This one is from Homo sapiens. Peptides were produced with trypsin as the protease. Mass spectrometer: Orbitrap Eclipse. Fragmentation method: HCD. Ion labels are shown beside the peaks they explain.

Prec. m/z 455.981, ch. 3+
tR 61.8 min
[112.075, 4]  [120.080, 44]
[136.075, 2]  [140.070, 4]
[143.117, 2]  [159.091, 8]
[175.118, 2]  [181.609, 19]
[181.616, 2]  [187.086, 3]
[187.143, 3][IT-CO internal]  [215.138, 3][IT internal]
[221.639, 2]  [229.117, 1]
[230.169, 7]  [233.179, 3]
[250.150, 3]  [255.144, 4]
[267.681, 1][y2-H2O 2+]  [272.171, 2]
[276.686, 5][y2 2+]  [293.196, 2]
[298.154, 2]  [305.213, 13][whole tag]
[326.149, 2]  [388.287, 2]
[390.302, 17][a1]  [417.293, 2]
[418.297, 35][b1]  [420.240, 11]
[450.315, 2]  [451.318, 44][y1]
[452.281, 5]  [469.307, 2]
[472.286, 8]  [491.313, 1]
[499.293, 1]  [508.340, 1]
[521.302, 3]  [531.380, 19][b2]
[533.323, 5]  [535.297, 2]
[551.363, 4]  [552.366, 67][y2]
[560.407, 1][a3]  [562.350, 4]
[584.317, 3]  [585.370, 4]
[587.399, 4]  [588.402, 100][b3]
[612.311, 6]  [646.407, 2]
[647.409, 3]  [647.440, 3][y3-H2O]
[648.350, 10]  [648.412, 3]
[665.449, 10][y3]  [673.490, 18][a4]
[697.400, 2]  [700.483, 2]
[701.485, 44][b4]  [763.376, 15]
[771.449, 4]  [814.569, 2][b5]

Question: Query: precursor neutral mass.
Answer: 1364.921 Da; that is (m/z − 1.00728) times 3.

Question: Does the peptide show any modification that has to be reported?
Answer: Yes: a TMTpro tag on the N-terminus and a TMTpro tag on K7.

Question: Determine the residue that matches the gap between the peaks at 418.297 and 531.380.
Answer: That is a gap of 113.083, so it matches leucine or isoleucine (L/I) (residue mass 113.084).

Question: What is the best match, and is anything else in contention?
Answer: {"[TMTpro]-LLGIITK[TMTpro]": 0.98}